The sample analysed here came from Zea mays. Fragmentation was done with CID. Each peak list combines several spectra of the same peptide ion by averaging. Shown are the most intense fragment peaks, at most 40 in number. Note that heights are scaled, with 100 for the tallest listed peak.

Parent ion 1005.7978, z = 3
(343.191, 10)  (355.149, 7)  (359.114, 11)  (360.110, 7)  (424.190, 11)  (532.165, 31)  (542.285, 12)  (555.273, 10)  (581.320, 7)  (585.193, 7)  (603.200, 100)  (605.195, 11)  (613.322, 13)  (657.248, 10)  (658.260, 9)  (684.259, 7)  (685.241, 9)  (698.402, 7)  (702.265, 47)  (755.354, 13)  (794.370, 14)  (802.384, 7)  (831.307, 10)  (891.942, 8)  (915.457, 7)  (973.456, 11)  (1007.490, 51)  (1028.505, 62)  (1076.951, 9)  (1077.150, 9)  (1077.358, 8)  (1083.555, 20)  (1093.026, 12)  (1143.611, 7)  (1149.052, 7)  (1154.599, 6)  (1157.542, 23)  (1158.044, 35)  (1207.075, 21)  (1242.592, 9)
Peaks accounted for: 359.114 = EDN internal, 424.190 = y4, 532.165 = b4, 542.285 = y11(2+), 555.273 = PELSGA internal, 585.193 = b5-H2O, 603.200 = b5, 684.259 = b6-H2O, 685.241 = b6-NH3, 702.265 = b6, 802.384 = y8, 831.307 = b7, 915.457 = y9, 1028.505 = y21(2+), 1083.555 = y11, 1093.026 = y22(2+), 1154.599 = y12, 1157.542 = y23(2+), 1158.044 = y23(2+) isotope, 1207.075 = y24(2+), 1242.592 = y25(2+)
Putative peptide: (ac)-MEDNAVEEPELSGAAEFAPALVAAHPHGN (prob. 90%)
PTMs: acetylation on the N-terminus; Theoretical neutral mass: 3014.3716 Da; Explained intensity: 68%; Order not fixed by the main ion series: M1-N4, P9-F17, P19-A20, V22-H25, P26-N29